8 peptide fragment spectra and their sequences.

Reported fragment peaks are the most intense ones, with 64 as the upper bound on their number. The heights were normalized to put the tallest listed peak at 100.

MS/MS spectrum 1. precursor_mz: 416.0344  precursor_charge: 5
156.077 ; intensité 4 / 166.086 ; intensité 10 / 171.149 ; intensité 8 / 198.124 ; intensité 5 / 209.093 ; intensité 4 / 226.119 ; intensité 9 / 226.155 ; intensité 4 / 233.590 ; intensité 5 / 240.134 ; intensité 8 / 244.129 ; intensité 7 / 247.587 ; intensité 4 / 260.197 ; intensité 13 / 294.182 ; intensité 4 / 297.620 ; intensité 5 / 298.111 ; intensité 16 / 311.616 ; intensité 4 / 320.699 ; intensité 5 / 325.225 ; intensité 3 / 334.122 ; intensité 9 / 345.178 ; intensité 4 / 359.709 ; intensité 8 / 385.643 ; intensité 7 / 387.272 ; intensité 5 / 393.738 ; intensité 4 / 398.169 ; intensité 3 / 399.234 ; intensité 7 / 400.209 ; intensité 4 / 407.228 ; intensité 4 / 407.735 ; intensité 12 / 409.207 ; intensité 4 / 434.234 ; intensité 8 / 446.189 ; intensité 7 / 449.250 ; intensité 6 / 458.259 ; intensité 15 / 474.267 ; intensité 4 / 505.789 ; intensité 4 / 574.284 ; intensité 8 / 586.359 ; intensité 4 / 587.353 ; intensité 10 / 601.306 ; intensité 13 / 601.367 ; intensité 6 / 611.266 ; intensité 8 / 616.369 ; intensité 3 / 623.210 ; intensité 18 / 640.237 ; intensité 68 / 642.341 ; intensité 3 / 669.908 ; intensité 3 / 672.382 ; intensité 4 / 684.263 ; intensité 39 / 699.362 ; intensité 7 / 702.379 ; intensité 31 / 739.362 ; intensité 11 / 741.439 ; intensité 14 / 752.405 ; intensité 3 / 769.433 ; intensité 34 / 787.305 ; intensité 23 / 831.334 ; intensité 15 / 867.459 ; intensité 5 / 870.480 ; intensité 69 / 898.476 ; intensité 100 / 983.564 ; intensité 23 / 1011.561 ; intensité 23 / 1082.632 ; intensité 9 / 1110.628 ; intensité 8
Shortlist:
1) VVRREEEIVVKKSDDKF - near certain, 99%
Precursor error: -0.9 ppm
Fragment annotation:
* 166.086 = y1
* 171.149 = a2
* 294.182 = y2
* 320.699 = b5 2+
* 409.207 = y3
* 434.234 = y7 2+
* 446.189 = KSDD internal
* 611.266 = y5
* 739.362 = y6
* 741.439 = a6
* 752.405 = b6-NH3
* 769.433 = b6
* 867.459 = y7
* 870.480 = a7
* 898.476 = b7
* 983.564 = a8
* 1011.561 = b8
* 1082.632 = a9
* 1110.628 = b9

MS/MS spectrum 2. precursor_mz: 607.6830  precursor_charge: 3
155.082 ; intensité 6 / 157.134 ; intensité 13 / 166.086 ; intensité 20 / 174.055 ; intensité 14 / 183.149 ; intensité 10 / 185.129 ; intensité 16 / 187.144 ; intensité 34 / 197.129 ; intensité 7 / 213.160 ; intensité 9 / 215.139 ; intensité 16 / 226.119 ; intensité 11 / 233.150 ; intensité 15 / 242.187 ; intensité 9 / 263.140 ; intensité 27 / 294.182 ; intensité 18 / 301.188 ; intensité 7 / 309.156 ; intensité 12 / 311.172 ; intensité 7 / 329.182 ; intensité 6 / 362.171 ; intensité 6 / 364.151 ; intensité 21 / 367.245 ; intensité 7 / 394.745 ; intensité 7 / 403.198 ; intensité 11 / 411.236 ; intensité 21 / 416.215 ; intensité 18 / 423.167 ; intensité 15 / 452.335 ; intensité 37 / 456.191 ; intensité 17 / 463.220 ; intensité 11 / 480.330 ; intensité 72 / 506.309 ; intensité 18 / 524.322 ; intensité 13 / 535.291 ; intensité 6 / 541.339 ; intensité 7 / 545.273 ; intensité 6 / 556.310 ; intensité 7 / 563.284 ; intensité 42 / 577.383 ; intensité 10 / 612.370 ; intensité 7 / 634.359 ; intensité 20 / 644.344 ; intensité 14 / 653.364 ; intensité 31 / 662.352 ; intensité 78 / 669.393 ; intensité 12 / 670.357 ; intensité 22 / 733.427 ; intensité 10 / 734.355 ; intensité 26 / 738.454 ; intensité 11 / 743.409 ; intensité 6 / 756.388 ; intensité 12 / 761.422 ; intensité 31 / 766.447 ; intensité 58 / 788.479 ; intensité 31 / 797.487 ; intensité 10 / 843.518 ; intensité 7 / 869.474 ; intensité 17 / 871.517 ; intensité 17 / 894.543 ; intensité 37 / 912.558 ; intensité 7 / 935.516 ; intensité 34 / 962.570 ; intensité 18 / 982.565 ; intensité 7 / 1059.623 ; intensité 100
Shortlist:
1) KATDFVVPGAGKLEIKF at M+1 - near certain, 99%
From protein: Isocitrate dehydrogenase [NADP] (idh-1, H9G2T4); Protein's organism: Caenorhabditis elegans
Fragment annotation:
* 166.086 = y1
* 226.119 = PGA internal
* 294.182 = y2
* 301.188 = b3
* 362.171 = DFV internal
* 364.151 = TDF internal
* 411.236 = PGAGK internal
* 416.215 = b4
* 463.220 = TDFV internal
* 524.322 = PGAGKL internal
* 535.291 = a5
* 545.273 = b5-H2O
* 563.284 = b5
* 634.359 = b13-NH3 2+
* 644.344 = b6-H2O
* 662.352 = b6
* 733.427 = a7
* 743.409 = b7-H2O
* 761.422 = b7
* 962.570 = y9
* 1059.623 = y10

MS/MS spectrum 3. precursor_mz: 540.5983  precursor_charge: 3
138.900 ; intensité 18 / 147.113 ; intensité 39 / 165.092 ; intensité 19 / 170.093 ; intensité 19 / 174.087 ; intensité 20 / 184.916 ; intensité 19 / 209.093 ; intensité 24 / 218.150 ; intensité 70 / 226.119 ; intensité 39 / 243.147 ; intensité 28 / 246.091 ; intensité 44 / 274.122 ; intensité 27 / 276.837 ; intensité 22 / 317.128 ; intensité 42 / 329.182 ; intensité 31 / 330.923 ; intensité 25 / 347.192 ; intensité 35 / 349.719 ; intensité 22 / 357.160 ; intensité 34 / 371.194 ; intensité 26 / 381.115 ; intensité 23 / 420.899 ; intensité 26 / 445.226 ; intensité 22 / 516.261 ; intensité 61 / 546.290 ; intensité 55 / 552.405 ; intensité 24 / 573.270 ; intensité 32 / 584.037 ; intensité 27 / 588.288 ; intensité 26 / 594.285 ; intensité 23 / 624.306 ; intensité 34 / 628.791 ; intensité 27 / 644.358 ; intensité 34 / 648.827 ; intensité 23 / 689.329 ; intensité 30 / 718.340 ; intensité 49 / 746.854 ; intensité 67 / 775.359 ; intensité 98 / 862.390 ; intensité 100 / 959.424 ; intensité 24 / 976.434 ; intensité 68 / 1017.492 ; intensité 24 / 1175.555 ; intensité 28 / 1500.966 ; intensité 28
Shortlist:
1) KNMAAKNSGGDAQEAK - near certain, 99%
Precursor error: -0.2 ppm; From protein: Heat shock protein hsp-6 (hsp-6, P11141); Protein's organism: Caenorhabditis elegans
Fragment annotation:
* 147.113 = y1
* 165.092 = y3-H2O 2+
* 218.150 = y2
* 226.119 = b2-NH3
* 243.147 = b2
* 246.091 = NM internal
* 274.122 = MAA internal
* 317.128 = NMA internal
* 329.182 = y3-H2O
* 347.192 = y3
* 357.160 = b3-NH3
* 371.194 = b7-NH3 2+
* 445.226 = b4
* 516.261 = b5
* 546.290 = y5
* 573.270 = b12 2+
* 588.288 = y12 2+
* 628.791 = b13-NH3 2+
* 644.358 = b6
* 689.329 = y14 2+
* 718.340 = y7
* 775.359 = y8
* 862.390 = y9
* 976.434 = y10
* 1175.555 = y12

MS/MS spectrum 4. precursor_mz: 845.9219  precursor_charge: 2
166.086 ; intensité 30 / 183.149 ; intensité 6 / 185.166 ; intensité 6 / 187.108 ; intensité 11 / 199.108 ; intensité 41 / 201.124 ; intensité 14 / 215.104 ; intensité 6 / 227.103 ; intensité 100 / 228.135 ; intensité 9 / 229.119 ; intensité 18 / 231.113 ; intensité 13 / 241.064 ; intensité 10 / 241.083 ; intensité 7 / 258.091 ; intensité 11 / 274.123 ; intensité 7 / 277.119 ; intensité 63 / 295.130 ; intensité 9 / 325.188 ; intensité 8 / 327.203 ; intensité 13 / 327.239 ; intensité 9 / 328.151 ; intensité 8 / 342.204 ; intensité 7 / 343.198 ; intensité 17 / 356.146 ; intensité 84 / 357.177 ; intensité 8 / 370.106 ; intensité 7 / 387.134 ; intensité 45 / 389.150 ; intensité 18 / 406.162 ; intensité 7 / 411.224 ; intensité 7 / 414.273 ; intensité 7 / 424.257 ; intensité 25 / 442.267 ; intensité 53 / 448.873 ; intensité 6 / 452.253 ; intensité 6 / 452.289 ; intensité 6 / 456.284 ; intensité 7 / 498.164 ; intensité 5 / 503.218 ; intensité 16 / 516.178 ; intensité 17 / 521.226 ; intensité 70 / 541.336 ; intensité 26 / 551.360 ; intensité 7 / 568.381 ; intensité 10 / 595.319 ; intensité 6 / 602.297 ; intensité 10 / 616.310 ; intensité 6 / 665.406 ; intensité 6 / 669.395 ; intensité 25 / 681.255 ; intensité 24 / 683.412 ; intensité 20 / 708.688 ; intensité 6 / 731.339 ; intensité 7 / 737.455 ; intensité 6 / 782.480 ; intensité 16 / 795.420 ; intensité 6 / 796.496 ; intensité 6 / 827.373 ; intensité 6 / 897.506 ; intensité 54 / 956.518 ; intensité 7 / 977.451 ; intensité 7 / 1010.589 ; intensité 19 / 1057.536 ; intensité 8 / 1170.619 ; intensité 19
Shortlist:
1) DVKVVQIDIC[+57.0215]PEEF - near certain, 99%
Precursor error: +0.5 ppm; From protein: 2-hydroxyacyl-CoA lyase (hacl-1, Q17474); Protein's organism: Caenorhabditis elegans
Fragment annotation:
* 166.086 = y1
* 187.108 = a2
* 199.108 = PE-CO internal
* 201.124 = ID-CO internal
* 215.104 = b2
* 227.103 = PE internal
* 228.135 = VQ internal
* 229.119 = ID internal
* 258.091 = C[+57.0215]P internal
* 274.123 = IC[+57.0215] internal
* 277.119 = y2-H2O
* 295.130 = y2
* 325.188 = b3-H2O
* 327.203 = VVQ internal
* 327.239 = VKV internal
* 342.204 = IDI internal
* 343.198 = b3
* 356.146 = PEE internal
* 357.177 = QID internal
* 387.134 = C[+57.0215]PE internal
* 389.150 = DIC[+57.0215] internal
* 406.162 = y3-H2O
* 414.273 = a4
* 424.257 = b4-H2O
* 442.267 = b4
* 503.218 = y4-H2O
* 516.178 = C[+57.0215]PEE internal
* 521.226 = y4
* 541.336 = b5
* 669.395 = b6
* 681.255 = y5
* 782.480 = b7
* 897.506 = b8
* 1010.589 = b9
* 1170.619 = b10

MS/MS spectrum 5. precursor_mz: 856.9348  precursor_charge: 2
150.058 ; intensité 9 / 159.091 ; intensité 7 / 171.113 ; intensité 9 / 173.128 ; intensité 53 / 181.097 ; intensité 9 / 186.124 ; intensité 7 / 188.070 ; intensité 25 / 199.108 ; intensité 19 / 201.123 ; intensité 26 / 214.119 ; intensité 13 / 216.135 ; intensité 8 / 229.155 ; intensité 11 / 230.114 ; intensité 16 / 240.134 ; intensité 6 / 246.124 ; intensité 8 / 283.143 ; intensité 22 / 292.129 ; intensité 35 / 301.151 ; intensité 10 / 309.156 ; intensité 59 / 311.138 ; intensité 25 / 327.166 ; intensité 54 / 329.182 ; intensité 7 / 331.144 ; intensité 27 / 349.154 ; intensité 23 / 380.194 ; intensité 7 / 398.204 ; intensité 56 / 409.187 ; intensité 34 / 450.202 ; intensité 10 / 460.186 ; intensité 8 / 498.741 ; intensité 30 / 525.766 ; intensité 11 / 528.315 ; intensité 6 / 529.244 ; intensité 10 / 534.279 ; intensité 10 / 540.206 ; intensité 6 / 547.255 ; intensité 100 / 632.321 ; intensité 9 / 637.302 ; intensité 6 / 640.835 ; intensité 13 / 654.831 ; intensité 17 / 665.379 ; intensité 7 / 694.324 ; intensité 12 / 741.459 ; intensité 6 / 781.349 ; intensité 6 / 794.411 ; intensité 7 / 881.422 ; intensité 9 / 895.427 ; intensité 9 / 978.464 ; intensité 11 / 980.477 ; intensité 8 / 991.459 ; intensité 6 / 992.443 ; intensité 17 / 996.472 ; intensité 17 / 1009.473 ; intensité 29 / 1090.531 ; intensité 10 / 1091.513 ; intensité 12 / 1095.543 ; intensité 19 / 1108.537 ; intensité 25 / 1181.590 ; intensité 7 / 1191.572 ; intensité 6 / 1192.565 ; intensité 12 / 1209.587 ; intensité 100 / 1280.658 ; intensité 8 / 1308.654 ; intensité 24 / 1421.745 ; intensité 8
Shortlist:
1) TVQKAHESDVNVISW - near certain, 99%
Precursor error: +1.2 ppm; From protein: Glutamate-rich WD repeat-containing protein 1 (grwd-1, Q9N393); Protein's organism: Caenorhabditis elegans
Fragment annotation:
* 159.091 = W immonium
* 173.128 = a2
* 201.123 = b2
* 292.129 = y2
* 329.182 = b3
* 498.741 = b9 2+
* 528.315 = b5
* 654.831 = b12 2+
* 665.379 = b6
* 794.411 = b7
* 978.464 = b9-H2O
* 996.472 = b9
* 1095.543 = b10
* 1181.590 = a11
* 1191.572 = b11-H2O
* 1192.565 = b11-NH3
* 1209.587 = b11
* 1280.658 = a12
* 1308.654 = b12
* 1421.745 = b13

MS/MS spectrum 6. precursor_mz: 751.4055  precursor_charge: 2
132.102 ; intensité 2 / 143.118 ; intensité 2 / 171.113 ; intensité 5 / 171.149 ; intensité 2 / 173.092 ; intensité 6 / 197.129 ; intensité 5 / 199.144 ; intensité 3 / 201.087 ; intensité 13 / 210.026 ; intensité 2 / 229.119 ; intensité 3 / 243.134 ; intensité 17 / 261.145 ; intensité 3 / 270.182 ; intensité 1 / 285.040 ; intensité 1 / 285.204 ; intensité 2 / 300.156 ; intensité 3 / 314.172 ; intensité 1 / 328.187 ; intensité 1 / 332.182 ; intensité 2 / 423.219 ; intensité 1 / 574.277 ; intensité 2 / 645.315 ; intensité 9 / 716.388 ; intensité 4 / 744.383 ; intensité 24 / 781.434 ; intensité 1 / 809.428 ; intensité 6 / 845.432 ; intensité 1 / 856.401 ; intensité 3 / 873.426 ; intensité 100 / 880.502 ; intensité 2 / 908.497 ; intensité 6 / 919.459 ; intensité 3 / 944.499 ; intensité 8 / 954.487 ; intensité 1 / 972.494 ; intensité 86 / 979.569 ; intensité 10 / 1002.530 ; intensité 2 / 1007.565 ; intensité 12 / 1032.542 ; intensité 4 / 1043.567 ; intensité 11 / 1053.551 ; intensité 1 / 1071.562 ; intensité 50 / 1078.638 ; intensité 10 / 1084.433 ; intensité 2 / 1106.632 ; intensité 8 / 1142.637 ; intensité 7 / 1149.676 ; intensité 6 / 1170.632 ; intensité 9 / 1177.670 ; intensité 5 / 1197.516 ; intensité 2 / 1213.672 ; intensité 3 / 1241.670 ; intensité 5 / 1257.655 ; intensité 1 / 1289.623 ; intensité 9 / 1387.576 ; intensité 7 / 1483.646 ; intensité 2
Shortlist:
1) RGVM[+15.9949]NAVEVVVAEL - near certain, 99%
Precursor error: -0.4 ppm; From protein: Chaperonin homolog Hsp-60, mitochondrial (hsp-60, P50140); Protein's organism: Caenorhabditis elegans
Fragment annotation:
* 132.102 = y1
* 143.118 = AV-CO internal
* 171.113 = AV internal
* 171.149 = VV-CO internal
* 173.092 = AE-CO internal
* 199.144 = VV internal
* 201.087 = AE internal
* 229.119 = VE internal
* 243.134 = y2-H2O
* 261.145 = y2
* 270.182 = VVA internal
* 285.204 = a3
* 300.156 = AVE internal
* 314.172 = y3-H2O
* 328.187 = VEV internal
* 332.182 = y3
* 574.277 = b5
* 645.315 = b6
* 716.388 = a7
* 744.383 = b7
* 809.428 = b8-CH4SO
* 845.432 = a8
* 856.401 = b8-NH3
* 873.426 = b8
* 908.497 = b9-CH4SO
* 944.499 = a9
* 954.487 = b9-H2O
* 972.494 = b9
* 1007.565 = b10-CH4SO
* 1043.567 = a10
* 1053.551 = b10-H2O
* 1071.562 = b10
* 1106.632 = b11-CH4SO
* 1142.637 = a11
* 1170.632 = b11
* 1177.670 = b12-CH4SO
* 1213.672 = a12
* 1241.670 = b12

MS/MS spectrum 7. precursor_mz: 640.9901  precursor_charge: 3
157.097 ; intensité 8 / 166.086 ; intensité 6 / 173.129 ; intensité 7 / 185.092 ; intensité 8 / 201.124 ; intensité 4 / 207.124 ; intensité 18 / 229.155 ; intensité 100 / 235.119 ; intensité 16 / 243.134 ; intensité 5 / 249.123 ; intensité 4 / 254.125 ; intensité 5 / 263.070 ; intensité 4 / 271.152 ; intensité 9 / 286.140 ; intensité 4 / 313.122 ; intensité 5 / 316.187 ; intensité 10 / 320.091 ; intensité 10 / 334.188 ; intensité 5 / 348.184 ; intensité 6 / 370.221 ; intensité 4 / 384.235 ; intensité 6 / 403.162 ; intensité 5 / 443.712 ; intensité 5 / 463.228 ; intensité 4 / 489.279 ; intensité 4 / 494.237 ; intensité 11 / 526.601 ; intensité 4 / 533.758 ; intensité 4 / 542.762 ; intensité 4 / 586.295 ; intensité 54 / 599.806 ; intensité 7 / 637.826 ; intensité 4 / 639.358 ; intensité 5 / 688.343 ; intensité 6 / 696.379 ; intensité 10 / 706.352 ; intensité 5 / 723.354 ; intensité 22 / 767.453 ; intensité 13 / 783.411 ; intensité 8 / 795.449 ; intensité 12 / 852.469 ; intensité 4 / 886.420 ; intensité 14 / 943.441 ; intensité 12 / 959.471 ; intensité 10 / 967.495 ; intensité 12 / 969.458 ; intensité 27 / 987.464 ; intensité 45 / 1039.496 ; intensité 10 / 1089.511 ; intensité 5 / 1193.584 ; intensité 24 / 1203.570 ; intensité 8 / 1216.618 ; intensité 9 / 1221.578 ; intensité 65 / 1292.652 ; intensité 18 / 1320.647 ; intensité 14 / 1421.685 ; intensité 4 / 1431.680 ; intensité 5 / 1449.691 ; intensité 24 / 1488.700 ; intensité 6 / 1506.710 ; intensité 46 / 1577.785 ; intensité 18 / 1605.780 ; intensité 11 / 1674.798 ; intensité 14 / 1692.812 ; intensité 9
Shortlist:
1) NVRTN[+0.9840]HYTPHVEGVSPL - very likely, 95%
Precursor error: -0.3 ppm; From protein: Putative H/ACA ribonucleoprotein complex subunit 4 (dkc-1, O17919); Protein's organism: Caenorhabditis elegans
Fragment annotation:
* 157.097 = GV internal
* 185.092 = SP internal
* 207.124 = PH-CO internal
* 229.155 = y2
* 235.119 = PH internal
* 286.140 = VEG internal
* 316.187 = y3
* 334.188 = PHV internal
* 370.221 = b3
* 443.712 = b7 2+
* 463.228 = PHVE internal
* 494.237 = b8 2+
* 533.758 = b9-H2O 2+
* 542.762 = b9 2+
* 586.295 = b5
* 599.806 = y11 2+
* 723.354 = b6
* 886.420 = b7
* 959.471 = a8
* 969.458 = b8-H2O
* 987.464 = b8
* 1193.584 = a10
* 1203.570 = b10-H2O
* 1221.578 = b10
* 1292.652 = a11
* 1320.647 = b11
* 1421.685 = a12
* 1431.680 = b12-H2O
* 1449.691 = b12
* 1488.700 = b13-H2O
* 1506.710 = b13
* 1577.785 = a14
* 1605.780 = b14
* 1674.798 = b15-H2O
* 1692.812 = b15

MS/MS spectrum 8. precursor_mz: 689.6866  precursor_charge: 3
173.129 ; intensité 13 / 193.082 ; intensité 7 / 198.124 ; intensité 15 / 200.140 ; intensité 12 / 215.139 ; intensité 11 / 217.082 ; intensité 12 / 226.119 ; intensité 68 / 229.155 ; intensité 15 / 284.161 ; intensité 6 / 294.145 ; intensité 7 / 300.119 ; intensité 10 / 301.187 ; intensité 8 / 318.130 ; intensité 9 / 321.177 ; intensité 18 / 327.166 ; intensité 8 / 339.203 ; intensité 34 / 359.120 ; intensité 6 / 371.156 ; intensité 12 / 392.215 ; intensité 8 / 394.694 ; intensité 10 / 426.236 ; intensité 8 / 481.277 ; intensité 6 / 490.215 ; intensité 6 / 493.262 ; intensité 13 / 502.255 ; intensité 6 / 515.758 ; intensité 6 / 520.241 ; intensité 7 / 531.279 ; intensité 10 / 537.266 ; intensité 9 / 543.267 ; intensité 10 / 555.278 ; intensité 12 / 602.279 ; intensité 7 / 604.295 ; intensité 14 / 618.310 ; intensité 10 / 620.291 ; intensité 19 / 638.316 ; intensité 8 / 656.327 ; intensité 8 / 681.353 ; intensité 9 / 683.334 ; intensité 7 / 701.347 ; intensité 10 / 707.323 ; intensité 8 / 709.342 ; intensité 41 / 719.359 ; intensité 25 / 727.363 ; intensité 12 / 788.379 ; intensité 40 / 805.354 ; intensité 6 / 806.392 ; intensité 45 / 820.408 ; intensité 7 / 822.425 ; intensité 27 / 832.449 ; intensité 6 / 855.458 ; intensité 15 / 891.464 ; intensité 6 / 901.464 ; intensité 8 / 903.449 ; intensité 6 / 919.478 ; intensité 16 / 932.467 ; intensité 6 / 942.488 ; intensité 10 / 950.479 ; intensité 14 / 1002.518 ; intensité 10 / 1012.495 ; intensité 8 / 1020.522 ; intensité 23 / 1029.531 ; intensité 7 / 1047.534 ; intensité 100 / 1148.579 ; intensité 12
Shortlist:
1) TSKSSEVSITPQISETAKSS - near certain, 99%
Precursor error: +0.0 ppm; From protein: Synaptonemal complex protein 4 (syp-4, Q9N5K3); Protein's organism: Caenorhabditis elegans
Fragment annotation:
* 193.082 = y2
* 198.124 = PQ-CO internal
* 200.140 = AK internal
* 215.139 = IT internal
* 217.082 = SE internal
* 226.119 = PQ internal
* 300.119 = SET-H2O internal
* 301.187 = TAK internal
* 318.130 = SET internal
* 321.177 = y3
* 327.166 = TPQ internal
* 339.203 = PQI internal
* 392.215 = y4
* 394.694 = b8-H2O 2+
* 426.236 = PQIS internal
* 493.262 = y5
* 502.255 = b10-NH3 2+
* 515.758 = y10-NH3 2+
* 555.278 = PQISE internal
* 602.279 = b6-H2O
* 604.295 = y6-H2O
* 620.291 = b6
* 656.327 = PQISET internal
* 701.347 = b7-H2O
* 709.342 = y7
* 719.359 = b7
* 788.379 = b8-H2O
* 806.392 = b8
* 822.425 = y8
* 901.464 = b9-H2O
* 919.478 = b9
* 932.467 = y9-H2O
* 950.479 = y9
* 1002.518 = b10-H2O
* 1020.522 = b10
* 1029.531 = y10-H2O
* 1047.534 = y10
* 1148.579 = y11

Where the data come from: Taxon: Caenorhabditis elegans. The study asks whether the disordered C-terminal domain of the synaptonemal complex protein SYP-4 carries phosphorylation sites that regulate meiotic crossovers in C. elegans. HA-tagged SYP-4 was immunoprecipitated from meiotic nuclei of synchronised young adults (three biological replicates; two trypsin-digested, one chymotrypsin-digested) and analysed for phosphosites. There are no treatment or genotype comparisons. Proteolysis: chymotrypsin.